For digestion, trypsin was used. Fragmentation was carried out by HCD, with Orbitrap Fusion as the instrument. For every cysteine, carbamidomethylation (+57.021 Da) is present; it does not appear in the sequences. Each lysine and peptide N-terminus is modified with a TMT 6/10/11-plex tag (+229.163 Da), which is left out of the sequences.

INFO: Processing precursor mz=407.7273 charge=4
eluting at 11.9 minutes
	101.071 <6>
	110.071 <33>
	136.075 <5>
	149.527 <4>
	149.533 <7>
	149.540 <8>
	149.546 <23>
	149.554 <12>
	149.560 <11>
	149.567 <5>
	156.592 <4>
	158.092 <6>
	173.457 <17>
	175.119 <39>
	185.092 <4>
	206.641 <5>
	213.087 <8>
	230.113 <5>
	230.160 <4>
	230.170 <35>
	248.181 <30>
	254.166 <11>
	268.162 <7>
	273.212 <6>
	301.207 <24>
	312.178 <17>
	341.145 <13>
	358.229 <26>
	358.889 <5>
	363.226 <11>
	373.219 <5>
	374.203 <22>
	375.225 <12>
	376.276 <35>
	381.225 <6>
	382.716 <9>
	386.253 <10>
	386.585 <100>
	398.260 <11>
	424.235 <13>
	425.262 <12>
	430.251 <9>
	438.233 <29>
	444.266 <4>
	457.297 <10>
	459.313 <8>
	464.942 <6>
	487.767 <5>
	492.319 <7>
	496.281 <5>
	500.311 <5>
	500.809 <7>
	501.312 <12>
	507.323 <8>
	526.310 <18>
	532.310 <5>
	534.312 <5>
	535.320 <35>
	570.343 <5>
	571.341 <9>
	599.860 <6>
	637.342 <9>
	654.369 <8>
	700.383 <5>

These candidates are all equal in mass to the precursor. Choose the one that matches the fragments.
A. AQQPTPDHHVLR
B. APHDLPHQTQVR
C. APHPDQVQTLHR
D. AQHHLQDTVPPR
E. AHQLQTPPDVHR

Answer C: APHPDQVQTLHR. Matched b and y ions: 4 for A, 5 for B, 13 for C, 2 for D and 4 for E.

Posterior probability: 0.99
Matched peaks: imm(Q) (101.071), imm(H) (110.071), y2++ (156.592), y1-NH3 (158.092), y1 (175.119), cleaved tag (230.170), b3++ (268.162), a1 (273.212), b1 (301.207), y2 (312.178), internal PDQ (341.145), b5++ (374.203), b2 (398.260), y3 (425.262), b6++ (438.233), b7++ (487.767), a3 (507.323), y4 (526.310), b3 (535.320), y5-NH3 (637.342), y5 (654.369)